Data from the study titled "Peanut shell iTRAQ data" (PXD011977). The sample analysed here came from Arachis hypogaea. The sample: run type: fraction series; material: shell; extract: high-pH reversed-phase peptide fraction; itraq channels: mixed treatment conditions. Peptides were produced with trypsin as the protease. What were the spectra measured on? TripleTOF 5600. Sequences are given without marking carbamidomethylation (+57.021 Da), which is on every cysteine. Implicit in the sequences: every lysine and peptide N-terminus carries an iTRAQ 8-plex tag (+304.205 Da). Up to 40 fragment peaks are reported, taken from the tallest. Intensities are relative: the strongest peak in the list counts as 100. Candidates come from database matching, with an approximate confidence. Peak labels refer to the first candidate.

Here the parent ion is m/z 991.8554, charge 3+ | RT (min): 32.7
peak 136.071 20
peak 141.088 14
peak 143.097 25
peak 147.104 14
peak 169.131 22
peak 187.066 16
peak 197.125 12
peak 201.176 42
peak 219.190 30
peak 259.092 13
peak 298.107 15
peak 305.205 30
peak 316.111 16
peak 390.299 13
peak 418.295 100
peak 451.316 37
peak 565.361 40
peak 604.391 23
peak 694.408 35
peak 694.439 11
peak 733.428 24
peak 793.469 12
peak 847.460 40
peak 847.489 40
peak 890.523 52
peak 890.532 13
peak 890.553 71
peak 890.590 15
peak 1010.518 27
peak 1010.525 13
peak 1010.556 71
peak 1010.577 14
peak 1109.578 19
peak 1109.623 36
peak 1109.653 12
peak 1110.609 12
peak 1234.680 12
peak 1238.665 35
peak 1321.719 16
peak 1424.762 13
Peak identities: 451.316 = y1 +K, 565.361 = y2 +N, 694.408 = y3 +E, 793.469 = y4 +V, 890.523 = y5 +P, 418.295 = b1 +I, 733.428 = b3 +WE, 847.460 = b4 +N, 1010.525 = b5 +Y, 1109.578 = b6 +V, 390.299 = a1, 316.111 = int EGE
Leading candidate: IWENYVEGEEVSN(deam)GATPVENK - 45%; else IWENYVEGEEVSNGATPVENK picked at isotope +1 - 45%
Either deamidation, or the instrument picked a heavier isotope.
Neutral mass: 2972.544 Da